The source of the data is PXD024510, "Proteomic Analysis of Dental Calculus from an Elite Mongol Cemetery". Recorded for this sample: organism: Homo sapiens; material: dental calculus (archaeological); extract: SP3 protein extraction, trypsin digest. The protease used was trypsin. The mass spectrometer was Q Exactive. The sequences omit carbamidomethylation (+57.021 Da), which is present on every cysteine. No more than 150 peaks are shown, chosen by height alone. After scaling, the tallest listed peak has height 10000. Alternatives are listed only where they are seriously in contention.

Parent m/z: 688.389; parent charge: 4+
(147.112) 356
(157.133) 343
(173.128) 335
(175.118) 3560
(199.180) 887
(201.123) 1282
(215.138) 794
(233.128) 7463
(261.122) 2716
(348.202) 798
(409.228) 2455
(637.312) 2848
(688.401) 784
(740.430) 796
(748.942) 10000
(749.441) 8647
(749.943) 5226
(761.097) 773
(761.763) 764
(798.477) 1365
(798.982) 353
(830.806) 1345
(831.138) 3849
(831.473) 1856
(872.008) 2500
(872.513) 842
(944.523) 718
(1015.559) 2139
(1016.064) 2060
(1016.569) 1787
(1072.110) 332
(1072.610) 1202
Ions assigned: y1 (175.118), y3 (409.228), y5 (637.312), y13 2+ (748.942), y14 2+ (798.477), y15 2+ (872.008), y18 2+ (1015.559), y19 2+ (1072.110), y22 3+ (830.806), b2 (261.122), b17 2+ (944.523), y13-NH3 2+ (740.430), a2 (233.128), internal PIH (348.202), y13 2+ 13C (749.441), y13 2+ 13C2 (749.943), y14 2+ 13C (798.982), y22 3+ 13C (831.138), y22 3+ 13C2 (831.473), y15 2+ 13C (872.513), y18 2+ 13C (1016.064), y18 2+ 13C2 (1016.569)
Hits:
#1 PYPIHIDATFVPLRPGLIINNPHR (0.90)
Calculated mass: 2749.5180 Da; Intensity explained: 89%; Bond coverage: 10 of 23; Peptide ends: one end was not made by the enzyme